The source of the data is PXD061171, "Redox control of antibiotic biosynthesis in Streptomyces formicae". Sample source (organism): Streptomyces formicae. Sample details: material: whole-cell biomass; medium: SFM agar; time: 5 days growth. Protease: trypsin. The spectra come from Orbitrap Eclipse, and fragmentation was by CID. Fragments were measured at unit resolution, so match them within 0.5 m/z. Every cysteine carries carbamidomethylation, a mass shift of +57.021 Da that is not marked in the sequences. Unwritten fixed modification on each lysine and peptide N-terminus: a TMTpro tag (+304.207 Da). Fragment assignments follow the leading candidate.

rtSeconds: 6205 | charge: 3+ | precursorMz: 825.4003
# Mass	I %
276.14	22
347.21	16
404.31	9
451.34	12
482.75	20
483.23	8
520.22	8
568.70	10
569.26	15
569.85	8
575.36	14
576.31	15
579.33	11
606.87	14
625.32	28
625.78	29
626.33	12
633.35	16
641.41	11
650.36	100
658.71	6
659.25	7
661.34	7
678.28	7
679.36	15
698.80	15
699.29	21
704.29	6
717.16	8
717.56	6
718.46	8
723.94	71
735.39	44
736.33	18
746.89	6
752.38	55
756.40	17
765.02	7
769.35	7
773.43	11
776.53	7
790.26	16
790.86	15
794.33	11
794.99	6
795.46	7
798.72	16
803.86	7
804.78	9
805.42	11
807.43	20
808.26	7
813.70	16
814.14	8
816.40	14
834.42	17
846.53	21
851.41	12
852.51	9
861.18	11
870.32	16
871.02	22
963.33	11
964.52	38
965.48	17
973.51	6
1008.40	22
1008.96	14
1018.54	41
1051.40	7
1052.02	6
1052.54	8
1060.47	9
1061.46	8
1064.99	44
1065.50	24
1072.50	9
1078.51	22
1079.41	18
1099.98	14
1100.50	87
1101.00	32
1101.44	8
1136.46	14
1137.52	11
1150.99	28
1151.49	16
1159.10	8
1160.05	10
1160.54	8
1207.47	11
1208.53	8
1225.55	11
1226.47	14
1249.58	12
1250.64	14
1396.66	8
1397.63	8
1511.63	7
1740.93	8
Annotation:
- y2+, 276.14
- y3+, 347.21
- b1+, 404.31
- y5+, 575.36
- b10++, 625.78
- b4+, 679.36
- b11++, 699.29
- y12-H2O++ or y6-NH3+, 718.46
- y6+, 735.39
- y6+ isotope, 736.33
- y13-H2O++, 746.89
- b5-H2O+, 776.53
- b5+, 794.33
- y7-H2O+, 816.40
- y7+, 834.42
- b6+, 851.41
- b14++, 870.32
- y8+, 963.33
- b7+, 964.52
- b7+ isotope, 965.48
- b16++, 1008.40
- y9-H2O+, 1060.47
- b17++, 1064.99
- y9+, 1078.51
- y9+ isotope, 1079.41
- b18++, 1100.50
- b9+, 1136.46
- b9+ isotope, 1137.52
- b19++, 1150.99
- y10+, 1225.55
- b10+, 1249.58
- b11+, 1396.66
- b11+ isotope, 1397.63
- b12+, 1511.63
Suggested sequence: VM(ox)GADGIGDLFDEVCDLATR, probability 99%
Theoretical neutral mass: 2473.1790 Da | Mass error: +0.0 ppm | Explained intensity: 39% | Cleavages seen: 16 of 19 | Taxon: Streptomyces formicae | Residues the ladder does not order: M2-A4, G8-D9